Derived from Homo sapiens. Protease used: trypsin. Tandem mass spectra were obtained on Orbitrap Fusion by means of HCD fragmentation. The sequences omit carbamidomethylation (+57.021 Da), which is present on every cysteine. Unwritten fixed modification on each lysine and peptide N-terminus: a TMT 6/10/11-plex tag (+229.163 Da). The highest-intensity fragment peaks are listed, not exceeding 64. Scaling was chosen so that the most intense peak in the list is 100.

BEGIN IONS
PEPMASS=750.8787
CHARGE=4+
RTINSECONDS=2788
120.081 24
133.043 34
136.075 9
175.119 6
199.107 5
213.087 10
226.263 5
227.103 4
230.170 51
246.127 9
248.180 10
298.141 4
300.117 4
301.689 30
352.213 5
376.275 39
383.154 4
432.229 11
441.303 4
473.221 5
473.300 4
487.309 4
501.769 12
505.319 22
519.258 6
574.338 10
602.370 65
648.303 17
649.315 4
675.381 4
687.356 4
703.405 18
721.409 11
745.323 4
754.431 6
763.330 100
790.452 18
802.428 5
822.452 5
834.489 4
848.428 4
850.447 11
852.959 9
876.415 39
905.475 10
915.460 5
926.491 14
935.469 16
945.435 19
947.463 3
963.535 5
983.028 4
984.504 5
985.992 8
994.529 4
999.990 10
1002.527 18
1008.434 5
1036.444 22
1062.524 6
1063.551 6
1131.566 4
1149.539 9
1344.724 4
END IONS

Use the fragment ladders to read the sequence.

Converting the precursor at m/z 750.8787 (4+) to neutral mass gives 2999.486 Da.

Here is the y series, read from the C-terminus and starting from water plus a proton (19.018):
y1 376.275: +357.257 = K(+229.16)
y2 505.319: +129.044 = E
y3 602.370: +97.051 = P
y5 790.452: +188.082 = possibly S + T (order not shown)
y6 905.475: +115.023 = perhaps D
y7 1002.527: +97.052 = P
y8 1131.566: +129.039 = E
From the end of the y ladder to the whole peptide (MH+): 1868.93 = a gap that this step does not resolve

b ladder (N-terminus first), start = proton (1.007):
b2 432.229: +431.222 = possibly A + M, or D + S, after taking off the terminal +229.16 (order not shown)
b3 519.258: +87.029 = S
b4 648.303: +129.045 = E
b5 763.330: +115.027 = D
b6 876.415: +113.085 = L/I
b7 1036.444: +160.029 = C(+57.02)
b8 1149.539: +113.095 = L/I

From b 1149.539, y 1131.566 and the neutral mass: 720.40 = a gap that this step does not resolve

Putting the steps together: [431.222 Da]SEDLCL[720.40 Da]EP[115.023 Da][188.082 Da]PEK. This is not a full sequence. Each L may be isoleucine.

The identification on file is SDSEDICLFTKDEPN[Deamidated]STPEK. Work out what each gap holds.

- [TMT6plex]-SD: calculated 431.222, observed 431.222
- FTK[TMT6plex]D: calculated 720.401, observed 720.40
- N[Deamidated]: calculated 115.027, observed 115.023
- ST: calculated 188.080, observed 188.082
The whole peptide comes to 2999.489 Da, against 2999.486 measured.

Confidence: 99%
Fragment annotation: 763.330 [b5], 602.370 [y3], 230.170 [whole tag], 876.415 [b6], 376.275 [y1], 133.043 [Imm-C(cam)], 301.689 [y3²⁺], 120.081 [Imm-F], 1036.444 [b7], 505.319 [y2], 790.452 [y5], 1002.527 [y7], 648.303 [b4], 935.469 [b12²⁺], 926.491 [y12²⁺], 501.769 [y7²⁺], 721.409 [int(FTKD)], 432.229 [b2], 905.475 [y6], 574.338 [int(TKD)], 999.990 [b13²⁺], 213.087 [int(PN[Deamidated])], 852.959 [y11²⁺], 1149.539 [b8], 519.258 [b3], 199.107 [int(TP)], 352.213 [y4²⁺], 802.428 [y10²⁺], 227.103 [int(EP)], 300.117 [int(PN[Deamidated]S)], 983.028 [y13²⁺], 745.323 [b5-H2O], 487.309 [y2-H2O], 1131.566 [y8]